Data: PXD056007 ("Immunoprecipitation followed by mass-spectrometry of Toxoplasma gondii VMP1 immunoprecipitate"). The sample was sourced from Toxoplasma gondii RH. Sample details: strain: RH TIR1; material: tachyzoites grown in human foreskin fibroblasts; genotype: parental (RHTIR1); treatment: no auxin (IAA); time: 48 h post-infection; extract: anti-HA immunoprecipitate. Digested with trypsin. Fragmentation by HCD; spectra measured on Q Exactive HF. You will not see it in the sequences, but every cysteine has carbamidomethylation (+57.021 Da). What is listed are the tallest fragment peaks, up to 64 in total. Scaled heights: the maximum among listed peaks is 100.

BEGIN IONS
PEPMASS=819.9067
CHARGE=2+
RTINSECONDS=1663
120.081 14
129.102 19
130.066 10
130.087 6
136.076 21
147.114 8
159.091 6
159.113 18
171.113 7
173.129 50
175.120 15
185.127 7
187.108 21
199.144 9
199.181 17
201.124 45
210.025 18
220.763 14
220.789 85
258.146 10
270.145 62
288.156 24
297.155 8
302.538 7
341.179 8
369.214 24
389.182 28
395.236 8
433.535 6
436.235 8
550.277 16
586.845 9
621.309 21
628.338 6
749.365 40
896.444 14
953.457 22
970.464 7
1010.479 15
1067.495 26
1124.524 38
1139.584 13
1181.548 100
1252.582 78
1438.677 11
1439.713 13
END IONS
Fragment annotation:
175.120	y1
436.235	y4
550.277	y6
621.309	y7
749.365	y9
896.444	y10
953.457	y11
1010.479	y12
1067.495	y13
1124.524	y14
1181.548	y15
1252.582	y16
1438.677	y18
201.124	b2
288.156	b3
270.145	b3-H2O
369.214	b4-H2O
173.129	a2
159.113	int(SV-CO)
171.113	int(VA)
187.108	int(SV)
258.146	int(SVA)
120.081	F immonium
Best candidate: SISVAGGGGGFGAAGGFGGR
Confidence: very high, 99%
Not ruled out: none in contention
Modified residues: none
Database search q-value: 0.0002
Protein match: Keratin, type II cytoskeletal 2 epidermal (KRT2, P35908)
Position in protein: 73-92
Species: Homo sapiens
Peptide ends: one end was not made by the enzyme